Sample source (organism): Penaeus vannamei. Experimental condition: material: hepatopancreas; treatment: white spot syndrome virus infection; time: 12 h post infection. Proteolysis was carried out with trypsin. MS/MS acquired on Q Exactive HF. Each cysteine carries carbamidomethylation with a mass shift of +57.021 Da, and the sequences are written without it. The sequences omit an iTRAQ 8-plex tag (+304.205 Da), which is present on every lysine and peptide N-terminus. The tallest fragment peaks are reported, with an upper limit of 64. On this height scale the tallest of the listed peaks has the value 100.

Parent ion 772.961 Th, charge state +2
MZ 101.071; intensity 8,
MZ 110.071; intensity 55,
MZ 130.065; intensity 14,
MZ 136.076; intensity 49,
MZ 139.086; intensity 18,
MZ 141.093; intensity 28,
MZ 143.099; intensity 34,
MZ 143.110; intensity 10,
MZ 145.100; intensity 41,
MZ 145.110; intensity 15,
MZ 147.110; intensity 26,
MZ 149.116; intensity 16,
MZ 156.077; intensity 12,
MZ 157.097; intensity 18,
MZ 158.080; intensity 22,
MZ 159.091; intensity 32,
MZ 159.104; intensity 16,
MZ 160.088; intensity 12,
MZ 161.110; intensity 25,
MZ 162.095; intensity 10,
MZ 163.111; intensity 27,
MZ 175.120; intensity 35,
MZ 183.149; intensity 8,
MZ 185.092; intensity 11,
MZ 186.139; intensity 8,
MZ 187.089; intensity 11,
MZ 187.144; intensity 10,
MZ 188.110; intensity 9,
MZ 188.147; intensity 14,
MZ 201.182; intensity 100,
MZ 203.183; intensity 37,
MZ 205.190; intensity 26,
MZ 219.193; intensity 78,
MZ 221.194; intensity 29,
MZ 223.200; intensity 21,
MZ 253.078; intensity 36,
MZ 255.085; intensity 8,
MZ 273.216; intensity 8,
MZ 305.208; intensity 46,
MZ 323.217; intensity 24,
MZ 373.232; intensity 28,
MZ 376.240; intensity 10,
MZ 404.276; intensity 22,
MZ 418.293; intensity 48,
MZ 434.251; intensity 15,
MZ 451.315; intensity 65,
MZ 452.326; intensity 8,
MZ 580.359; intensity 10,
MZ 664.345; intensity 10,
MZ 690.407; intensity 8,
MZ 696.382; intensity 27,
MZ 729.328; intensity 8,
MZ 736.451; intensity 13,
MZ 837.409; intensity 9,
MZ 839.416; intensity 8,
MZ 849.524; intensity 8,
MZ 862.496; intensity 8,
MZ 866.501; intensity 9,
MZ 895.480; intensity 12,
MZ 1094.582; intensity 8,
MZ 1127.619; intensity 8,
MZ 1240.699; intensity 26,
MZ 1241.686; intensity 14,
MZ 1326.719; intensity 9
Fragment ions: immonium Y at 136.08, whole tag at 305.21, b1 at 418.29, y1 at 451.32, y2 at 580.36, b3 at 696.38, y4 at 736.45, y5 at 849.52, b5 at 866.50, b7 at 1094.58, y7 at 1127.62
Peptide: LYDIGVEK
Probability: 99%
Calculated monoisotopic mass: 1543.9071 Da
Cleavages seen: 6 of 7
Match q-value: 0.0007
Source protein: Aspartyl/asparaginy/proline hydroxylase domain-containing protein (C7M84_010873, A0A423T303)
Taxon: Penaeus vannamei
Order taken from the database: Y2-D3